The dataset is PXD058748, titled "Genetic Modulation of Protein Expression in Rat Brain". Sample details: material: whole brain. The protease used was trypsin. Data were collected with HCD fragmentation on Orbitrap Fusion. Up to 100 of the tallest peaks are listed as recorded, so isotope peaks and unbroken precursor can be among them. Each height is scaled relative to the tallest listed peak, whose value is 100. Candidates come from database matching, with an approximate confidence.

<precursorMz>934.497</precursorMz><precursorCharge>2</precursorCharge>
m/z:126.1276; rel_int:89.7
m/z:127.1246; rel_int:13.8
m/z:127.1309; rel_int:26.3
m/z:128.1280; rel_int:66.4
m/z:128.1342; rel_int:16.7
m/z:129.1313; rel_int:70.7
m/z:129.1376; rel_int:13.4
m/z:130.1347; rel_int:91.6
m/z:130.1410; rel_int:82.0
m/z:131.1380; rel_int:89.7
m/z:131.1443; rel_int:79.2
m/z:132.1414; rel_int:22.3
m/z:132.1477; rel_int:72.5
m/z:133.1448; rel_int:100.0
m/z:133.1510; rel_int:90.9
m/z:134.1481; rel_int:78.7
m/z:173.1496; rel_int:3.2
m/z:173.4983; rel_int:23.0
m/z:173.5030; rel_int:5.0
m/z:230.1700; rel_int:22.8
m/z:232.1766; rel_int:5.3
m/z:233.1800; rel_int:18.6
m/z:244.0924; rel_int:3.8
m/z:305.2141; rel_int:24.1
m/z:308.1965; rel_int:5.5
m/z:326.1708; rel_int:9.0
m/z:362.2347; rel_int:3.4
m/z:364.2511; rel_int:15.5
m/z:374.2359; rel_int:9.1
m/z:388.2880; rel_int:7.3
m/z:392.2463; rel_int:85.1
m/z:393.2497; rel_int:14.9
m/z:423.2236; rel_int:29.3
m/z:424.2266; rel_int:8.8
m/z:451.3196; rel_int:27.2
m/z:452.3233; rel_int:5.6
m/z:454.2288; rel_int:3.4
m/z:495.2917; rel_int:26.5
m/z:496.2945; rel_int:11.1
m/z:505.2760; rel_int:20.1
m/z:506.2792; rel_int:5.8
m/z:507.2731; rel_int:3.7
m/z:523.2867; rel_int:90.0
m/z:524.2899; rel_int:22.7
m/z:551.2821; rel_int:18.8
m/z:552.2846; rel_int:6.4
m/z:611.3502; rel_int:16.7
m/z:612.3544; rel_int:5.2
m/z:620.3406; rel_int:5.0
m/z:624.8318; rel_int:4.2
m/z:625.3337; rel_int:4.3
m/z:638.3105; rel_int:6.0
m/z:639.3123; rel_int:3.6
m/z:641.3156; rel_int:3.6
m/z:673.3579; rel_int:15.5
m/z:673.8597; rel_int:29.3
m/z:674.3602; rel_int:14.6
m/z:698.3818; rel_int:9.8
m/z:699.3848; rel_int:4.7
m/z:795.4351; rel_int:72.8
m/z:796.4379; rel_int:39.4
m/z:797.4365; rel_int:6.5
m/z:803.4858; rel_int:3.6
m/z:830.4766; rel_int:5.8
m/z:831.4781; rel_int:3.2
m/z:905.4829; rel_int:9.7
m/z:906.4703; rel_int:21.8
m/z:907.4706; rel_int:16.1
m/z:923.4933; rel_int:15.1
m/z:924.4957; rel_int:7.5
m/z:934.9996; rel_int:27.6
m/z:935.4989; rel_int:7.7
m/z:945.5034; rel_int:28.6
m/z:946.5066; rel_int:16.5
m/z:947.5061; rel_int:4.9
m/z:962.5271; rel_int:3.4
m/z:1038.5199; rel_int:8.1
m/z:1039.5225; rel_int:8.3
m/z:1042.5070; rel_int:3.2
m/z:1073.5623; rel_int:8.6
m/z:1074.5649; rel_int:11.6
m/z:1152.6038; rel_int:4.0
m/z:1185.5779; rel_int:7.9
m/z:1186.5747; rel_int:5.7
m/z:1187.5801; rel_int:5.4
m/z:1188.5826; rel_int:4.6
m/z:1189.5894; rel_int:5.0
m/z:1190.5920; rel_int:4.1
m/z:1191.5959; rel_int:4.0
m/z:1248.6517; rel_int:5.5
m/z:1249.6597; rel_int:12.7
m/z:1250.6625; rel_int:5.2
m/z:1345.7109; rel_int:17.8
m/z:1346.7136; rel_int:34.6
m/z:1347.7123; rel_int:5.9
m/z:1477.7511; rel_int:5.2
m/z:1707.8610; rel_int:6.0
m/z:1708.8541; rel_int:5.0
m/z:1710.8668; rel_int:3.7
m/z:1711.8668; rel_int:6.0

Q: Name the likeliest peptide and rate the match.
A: (tmtpro)-SMPPLDQPSC(cam)K(tmtpro) - very strong, 99%

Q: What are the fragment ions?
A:
| m/z | ion |
|---|---|
| 451.3196 | y_1 |
| 611.3502 | y_2 |
| 698.3818 | y_3 |
| 795.4351 | y_4 |
| 923.4933 | y_5 |
| 1038.5199 | y_6 |
| 1248.6517 | y_8 |
| 624.8318 | y_8++ |
| 1345.7109 | y_9 |
| 673.3579 | y_9++ |
| 392.2463 | b_1 |
| 523.2867 | b_2 |
| 620.3406 | b_3 |
| 830.4766 | b_5 |
| 945.5034 | b_6 |
| 1073.5623 | b_7 |
| 905.4829 | y_5-H2O |
| 906.4703 | y_5-NH3 |
| 505.2760 | b_2-H2O |
| 1152.6038 | b_8-H2O |
| 364.2511 | a_1 |
| 495.2917 | a_2 |
| 244.0924 | DQ internal |
| 308.1965 | PPL internal |
| 326.1708 | PLD internal |
| 423.2236 | PPLD internal |
| 454.2288 | PLDQ internal |
| 551.2821 | PPLDQ internal |
| 638.3105 | PLDQPS internal |
| 305.2141 | whole tag |
| 126.1276 | reporter ion |
| 127.1246 | reporter ion |
| 127.1309 | reporter ion |
| 128.1280 | reporter ion |
| 128.1342 | reporter ion |
| 129.1313 | reporter ion |
| 129.1376 | reporter ion |
| 130.1347 | reporter ion |
| 130.1410 | reporter ion |
| 131.1380 | reporter ion |
| 131.1443 | reporter ion |
| 132.1414 | reporter ion |
| 132.1477 | reporter ion |
| 133.1448 | reporter ion |
| 133.1510 | reporter ion |
| 134.1481 | reporter ion |
| 393.2497 | b_1 M+1 |
| 424.2266 | PPLD internal M+1 |
| 452.3233 | y_1 M+1 |
| 496.2945 | a_2 M+1 |
| 506.2792 | b_2-H2O M+1 |
| 524.2899 | b_2 M+1 |
| 552.2846 | PPLDQ internal M+1 |
| 612.3544 | y_2 M+1 |
| 625.3337 | y_8++ M+1 |
| 639.3123 | PLDQPS internal M+1 |
| 699.3848 | y_3 M+1 |
| 796.4379 | y_4 M+1 |
| 797.4365 | y_4 M+2 |
| 831.4781 | b_5 M+1 |
| 907.4706 | y_5-NH3 M+1 |
| 924.4957 | y_5 M+1 |
| 946.5066 | b_6 M+1 |
| 947.5061 | b_6 M+2 |
| 1039.5225 | y_6 M+1 |